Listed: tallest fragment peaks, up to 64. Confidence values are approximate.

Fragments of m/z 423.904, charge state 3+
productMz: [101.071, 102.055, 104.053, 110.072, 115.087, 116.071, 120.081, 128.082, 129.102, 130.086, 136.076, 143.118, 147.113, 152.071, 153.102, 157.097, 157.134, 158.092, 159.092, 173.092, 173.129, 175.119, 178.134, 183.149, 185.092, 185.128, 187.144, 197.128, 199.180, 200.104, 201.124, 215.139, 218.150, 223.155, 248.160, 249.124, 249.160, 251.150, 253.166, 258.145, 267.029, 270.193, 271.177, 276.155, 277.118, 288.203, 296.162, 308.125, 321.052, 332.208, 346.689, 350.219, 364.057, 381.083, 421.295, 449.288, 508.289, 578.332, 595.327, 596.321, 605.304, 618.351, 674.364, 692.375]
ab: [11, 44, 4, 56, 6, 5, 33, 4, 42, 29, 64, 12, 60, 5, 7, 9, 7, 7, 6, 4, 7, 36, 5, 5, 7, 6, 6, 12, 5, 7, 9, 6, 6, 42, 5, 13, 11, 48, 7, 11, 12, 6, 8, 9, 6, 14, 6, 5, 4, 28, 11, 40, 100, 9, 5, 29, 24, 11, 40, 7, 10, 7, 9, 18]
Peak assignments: y1 (175.119); y2 (288.203); y4 (508.289); y5 (595.327); y6 (692.375); y6^2 (346.689); b2 (251.150); b3 (350.219); b4 (449.288); b5 (578.332); y1-NH3 (158.092); y2-H2O (270.193); y2-NH3 (271.177); y6-H2O (674.364); b3-H2O (332.208); a2 (223.155); a4 (421.295); internal-PS-CO (157.097); internal-PS (185.092); internal-SGY (308.125); immonium E (102.055); immonium H (110.072); immonium Y (136.076)
Shortlist:
- HIVVEPSGYIR: 99%
Modified residues: none | Formula: C58H92N16O16 | Explained intensity: 51% | Order not shown by the fragments: H1-I2, G8-Y9

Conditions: Species in the dataset: Caenorhabditis elegans and Homo sapiens. The proteins were cleaved with trypsin. Fragment spectra were generated by HCD and measured on Q Exactive HF.